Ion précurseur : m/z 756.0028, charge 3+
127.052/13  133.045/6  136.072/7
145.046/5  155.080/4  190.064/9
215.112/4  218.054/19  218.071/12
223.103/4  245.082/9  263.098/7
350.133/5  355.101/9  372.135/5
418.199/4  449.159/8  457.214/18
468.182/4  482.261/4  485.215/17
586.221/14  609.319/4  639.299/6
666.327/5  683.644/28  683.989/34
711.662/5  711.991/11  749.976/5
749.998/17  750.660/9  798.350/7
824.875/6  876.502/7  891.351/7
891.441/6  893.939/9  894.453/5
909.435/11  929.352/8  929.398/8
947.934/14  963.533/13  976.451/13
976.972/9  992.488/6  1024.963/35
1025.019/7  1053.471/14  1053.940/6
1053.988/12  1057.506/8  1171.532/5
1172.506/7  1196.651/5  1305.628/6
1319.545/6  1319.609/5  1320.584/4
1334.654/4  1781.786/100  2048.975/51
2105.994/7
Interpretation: C[+57.0215]GPGLGEYLFDKETLHGEED (confidence 0.99)
Modifications: carbamidomethylation on C1
Chemical formula: C98H144N24O36S
Share of listed intensity explained: 67%
Bonds covered: 12 of 19
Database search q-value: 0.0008
From protein: Ferritin (X801_02719, A0A1S8X4K2)
Stretches of unproven order: G6-E7, Y8-L9, E13-L15, G17-D20
Labelled peaks: 133.05 [a1+], 155.08 [int(GP)], 190.06 [a2+], 218.05 [b2+], 245.08 [y2-H2O+], 263.10 [int(FD)], 350.13 [int(GEY)], 372.14 [b4+], 449.16 [y4+], 485.22 [b5+], 586.22 [y5+], 683.64 [y18+++], 683.99 [y18+++ isotope], 750.00 [prec-H2O+++], 798.35 [y13++], 909.44 [b16++], 929.40 [y8+], 947.93 [y16++], 976.45 [y17++], 1024.96 [y18++], 1053.47 [y19++], 1053.99 [y19++ isotope], 1057.51 [y9+], 1172.51 [y10+], 1319.55 [y11+], 1319.61 [b12-H2O+], 1320.58 [b12-NH3+], 1781.79 [y15+], 2048.98 [y18+], 2105.99 [y19+]

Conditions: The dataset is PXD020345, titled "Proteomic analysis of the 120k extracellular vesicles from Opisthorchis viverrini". The sample under study is from Opisthorchis viverrini. Sample details: material: 120k extracellular vesicles from adult worm excretory/secretory products; medium: RPMI 1640 with 1% glucose; extract: intravesicular cargo proteins (sonication release); fraction: gel slice 5. The protease used was trypsin. Instrument: TripleTOF 6600.